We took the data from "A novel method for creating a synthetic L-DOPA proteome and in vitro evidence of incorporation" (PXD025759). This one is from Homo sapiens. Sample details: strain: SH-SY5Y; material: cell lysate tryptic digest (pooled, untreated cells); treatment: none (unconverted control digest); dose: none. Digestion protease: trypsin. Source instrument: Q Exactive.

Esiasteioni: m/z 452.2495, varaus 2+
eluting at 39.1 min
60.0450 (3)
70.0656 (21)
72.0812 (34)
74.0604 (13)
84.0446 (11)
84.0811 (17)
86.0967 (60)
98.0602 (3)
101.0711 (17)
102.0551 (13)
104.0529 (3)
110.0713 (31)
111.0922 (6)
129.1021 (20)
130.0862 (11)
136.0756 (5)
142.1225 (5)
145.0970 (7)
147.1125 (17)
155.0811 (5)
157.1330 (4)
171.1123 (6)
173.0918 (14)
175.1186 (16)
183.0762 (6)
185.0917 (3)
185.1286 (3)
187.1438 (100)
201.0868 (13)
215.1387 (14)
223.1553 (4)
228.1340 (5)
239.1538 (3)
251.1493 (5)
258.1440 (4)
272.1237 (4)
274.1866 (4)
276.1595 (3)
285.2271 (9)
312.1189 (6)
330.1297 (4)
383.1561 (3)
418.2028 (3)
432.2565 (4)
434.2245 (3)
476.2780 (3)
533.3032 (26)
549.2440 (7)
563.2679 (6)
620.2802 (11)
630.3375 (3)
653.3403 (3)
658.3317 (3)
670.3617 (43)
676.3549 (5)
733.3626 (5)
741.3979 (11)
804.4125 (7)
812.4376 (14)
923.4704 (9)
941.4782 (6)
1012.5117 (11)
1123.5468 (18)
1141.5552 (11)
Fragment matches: 147.1125 [y1 +K], 201.0868 [b2 +EA], 272.1237 [b3 +A], 670.3617 [b6 +ERL], 129.1021 [y1-H2O], 130.0862 [y1-NH3], 183.0762 [b2-H2O], 383.1561 [b4-H2O], 102.0551 [a1], 173.0918 [a2], 60.0450 [imm S], 84.0446 [imm E-H2O], 84.0811 [imm K-NH3], 86.0967 [imm L/I]
Ranking:
1) EAAERLSK, 0.90
Molecular formula: C37H66N12O14; Precursor error: +2.5 ppm; Explained intensity: 32%; Backbone bonds with an ion: 4 of 7; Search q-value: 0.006; Source protein: Regulation of nuclear pre-mRNA domain-containing protein 1B (RPRD1B, Q9NQG5); Location: 221-228; Organism: Homo sapiens; Precursor neutral mass: 902.484 Da
Probably co-isolated: TIEAEAAHGTVTR/3 at m/z 452.57, with 175.1186 [y1], 215.1387 [b2], 533.3032 [y5], 741.3979 [y7], 812.4376 [y8], 941.4782 [y9], 1012.5117 [y10], 1141.5552 [y11]